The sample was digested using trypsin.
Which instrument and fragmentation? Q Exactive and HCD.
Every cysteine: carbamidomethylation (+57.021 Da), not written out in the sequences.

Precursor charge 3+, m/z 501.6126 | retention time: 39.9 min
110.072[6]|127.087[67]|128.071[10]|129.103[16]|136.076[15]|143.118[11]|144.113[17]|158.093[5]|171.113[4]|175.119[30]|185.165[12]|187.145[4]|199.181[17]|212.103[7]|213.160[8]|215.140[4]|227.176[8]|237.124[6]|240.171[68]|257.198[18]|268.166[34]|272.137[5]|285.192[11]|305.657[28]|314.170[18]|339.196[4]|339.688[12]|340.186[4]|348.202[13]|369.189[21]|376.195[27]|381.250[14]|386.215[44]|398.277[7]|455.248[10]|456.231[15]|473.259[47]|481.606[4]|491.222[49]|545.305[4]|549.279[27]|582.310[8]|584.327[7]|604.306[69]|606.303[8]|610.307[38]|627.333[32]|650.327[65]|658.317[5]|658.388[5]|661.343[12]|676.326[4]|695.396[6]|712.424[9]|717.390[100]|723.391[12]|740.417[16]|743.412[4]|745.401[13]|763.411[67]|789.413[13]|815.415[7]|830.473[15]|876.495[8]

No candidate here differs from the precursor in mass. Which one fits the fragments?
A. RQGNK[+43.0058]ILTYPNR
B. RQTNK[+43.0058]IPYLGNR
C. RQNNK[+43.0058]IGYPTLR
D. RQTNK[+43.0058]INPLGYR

Best fit: A
The matched b and y ions number 10 for A, 2 for B, 1 for C and 2 for D.

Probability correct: 90%
Ion assignments: y1 at 175.119, y3 at 386.215, y4 at 549.279, y5 at 650.327, y6 at 763.411, y7 at 876.495, b4 at 456.231, b5 at 627.333, b5 2+ at 314.170, b6 at 740.417, y1-NH3 at 158.093, y2-NH3 at 272.137, y3-NH3 at 369.189, y6-H2O at 745.401, b5-NH3 at 610.307, b5-NH3 2+ at 305.657, b6-NH3 at 723.391, a6 at 712.424, internal K[+43.0058]IL at 398.277, imm(Y) at 136.076